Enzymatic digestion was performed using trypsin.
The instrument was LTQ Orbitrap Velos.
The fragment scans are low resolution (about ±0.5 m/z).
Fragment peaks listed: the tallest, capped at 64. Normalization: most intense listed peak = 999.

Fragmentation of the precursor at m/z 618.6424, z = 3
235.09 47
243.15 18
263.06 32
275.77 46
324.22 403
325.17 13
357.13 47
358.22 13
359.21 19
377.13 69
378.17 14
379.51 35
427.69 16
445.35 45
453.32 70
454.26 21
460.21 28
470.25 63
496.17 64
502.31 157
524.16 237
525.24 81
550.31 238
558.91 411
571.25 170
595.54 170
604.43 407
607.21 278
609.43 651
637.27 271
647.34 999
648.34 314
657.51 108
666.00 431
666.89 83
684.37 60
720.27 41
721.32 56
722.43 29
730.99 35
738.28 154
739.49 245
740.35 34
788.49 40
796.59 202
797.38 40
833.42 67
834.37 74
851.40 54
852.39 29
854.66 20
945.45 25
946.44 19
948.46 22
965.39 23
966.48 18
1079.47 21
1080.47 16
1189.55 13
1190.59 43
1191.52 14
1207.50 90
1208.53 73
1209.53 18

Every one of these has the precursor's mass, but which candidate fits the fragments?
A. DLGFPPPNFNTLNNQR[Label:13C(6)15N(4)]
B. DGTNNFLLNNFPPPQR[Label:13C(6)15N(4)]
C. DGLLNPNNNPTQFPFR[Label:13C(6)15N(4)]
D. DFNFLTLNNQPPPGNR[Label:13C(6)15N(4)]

D = DFNFLTLNNQPPPGNR[Label:13C(6)15N(4)].

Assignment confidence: 0.99
Explained peaks:
453.32: y4
550.31: y5
275.77: y5²⁺
647.34: y6
324.22: y6²⁺
445.35: y8²⁺
502.31: y9²⁺
558.91: y10²⁺
609.43: y11²⁺
666.00: y12²⁺
739.49: y13²⁺
796.59: y14²⁺
263.06: b2
377.13: b3
524.16: b4
637.27: b5
738.28: b6
851.40: b7
965.39: b8
1079.47: b9
1207.50: b10
604.43: b10²⁺
720.27: b6-H2O
721.32: b6-NH3
833.42: b7-H2O
834.37: b7-NH3
948.46: b8-NH3
595.54: b10-H2O²⁺
235.09: a2
496.17: a4
378.17: b3 isotope
454.26: y4 isotope
525.24: b4 isotope
648.34: y6 isotope
722.43: b6-NH3 isotope
852.39: b7 isotope
966.48: b8 isotope
1080.47: b9 isotope
1208.53: b10 isotope